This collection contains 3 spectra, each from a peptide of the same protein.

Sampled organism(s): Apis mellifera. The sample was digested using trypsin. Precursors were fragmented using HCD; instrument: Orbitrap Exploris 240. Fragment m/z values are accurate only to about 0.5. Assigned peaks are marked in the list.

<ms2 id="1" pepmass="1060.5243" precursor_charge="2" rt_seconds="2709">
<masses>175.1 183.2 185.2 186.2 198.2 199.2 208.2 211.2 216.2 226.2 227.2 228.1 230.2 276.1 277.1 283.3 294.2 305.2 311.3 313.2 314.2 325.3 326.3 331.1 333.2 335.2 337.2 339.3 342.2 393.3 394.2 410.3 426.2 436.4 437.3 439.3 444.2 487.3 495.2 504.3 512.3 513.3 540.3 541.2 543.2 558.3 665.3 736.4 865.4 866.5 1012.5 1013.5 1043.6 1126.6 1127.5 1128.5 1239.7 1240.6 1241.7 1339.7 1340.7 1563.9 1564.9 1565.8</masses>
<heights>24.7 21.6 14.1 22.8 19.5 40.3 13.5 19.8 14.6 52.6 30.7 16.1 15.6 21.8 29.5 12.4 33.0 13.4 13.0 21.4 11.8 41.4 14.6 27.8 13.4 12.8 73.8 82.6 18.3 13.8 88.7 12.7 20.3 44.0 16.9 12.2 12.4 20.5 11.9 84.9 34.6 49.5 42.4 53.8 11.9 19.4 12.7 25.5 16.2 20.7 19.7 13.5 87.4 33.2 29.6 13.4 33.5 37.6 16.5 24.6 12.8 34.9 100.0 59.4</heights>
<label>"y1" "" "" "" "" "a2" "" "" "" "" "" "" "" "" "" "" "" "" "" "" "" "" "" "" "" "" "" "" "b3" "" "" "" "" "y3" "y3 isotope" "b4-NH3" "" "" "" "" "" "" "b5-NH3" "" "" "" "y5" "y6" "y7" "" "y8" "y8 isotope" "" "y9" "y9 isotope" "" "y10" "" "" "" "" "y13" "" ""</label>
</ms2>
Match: LLDNTPQVLNFEANDFNR - 0.99

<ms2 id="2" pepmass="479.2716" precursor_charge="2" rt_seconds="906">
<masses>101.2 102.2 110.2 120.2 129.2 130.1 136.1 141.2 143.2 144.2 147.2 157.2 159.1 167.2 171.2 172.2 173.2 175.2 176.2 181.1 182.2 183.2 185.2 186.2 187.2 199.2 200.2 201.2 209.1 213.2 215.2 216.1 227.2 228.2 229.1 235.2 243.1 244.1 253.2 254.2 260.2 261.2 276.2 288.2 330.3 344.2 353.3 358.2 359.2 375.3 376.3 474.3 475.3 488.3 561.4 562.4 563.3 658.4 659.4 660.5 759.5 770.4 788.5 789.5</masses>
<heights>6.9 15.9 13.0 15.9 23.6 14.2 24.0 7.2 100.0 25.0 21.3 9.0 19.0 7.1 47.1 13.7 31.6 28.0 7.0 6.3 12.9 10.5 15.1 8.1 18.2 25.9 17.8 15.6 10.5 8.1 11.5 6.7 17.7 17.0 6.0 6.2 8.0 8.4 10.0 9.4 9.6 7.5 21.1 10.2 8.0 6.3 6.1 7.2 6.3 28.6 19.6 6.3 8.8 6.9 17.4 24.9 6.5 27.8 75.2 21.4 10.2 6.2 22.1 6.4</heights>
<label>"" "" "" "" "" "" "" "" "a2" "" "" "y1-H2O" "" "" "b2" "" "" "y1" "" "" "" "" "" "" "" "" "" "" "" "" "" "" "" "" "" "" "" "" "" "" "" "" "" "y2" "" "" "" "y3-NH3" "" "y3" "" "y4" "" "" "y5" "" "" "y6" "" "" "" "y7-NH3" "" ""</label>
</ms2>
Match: AVEPSVSIR - 0.99

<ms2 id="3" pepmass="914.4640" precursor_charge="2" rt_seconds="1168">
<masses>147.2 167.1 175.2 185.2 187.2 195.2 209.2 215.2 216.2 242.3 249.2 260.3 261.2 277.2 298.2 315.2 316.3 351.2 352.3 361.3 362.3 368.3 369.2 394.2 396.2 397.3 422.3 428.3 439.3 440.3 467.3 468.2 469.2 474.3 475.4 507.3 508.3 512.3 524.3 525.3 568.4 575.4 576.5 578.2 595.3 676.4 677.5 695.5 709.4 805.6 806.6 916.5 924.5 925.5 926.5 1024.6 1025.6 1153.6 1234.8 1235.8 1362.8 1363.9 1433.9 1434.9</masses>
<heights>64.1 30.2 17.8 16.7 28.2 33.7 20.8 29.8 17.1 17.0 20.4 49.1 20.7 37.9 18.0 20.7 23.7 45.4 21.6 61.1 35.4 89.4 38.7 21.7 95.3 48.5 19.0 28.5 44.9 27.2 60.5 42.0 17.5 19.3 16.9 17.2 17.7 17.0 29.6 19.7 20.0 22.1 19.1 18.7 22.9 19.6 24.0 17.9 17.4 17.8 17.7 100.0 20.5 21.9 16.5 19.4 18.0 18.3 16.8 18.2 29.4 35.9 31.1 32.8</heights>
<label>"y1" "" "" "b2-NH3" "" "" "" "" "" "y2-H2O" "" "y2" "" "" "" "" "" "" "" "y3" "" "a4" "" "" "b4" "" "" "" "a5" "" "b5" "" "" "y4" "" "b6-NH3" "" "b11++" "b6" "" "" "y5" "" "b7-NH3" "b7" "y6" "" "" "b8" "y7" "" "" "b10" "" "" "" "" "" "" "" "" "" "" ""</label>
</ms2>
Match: SNGHAGANTNVETTLTLK - 0.99

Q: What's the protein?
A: Apolipophorins (LOC408961, A0A7M7SQ18).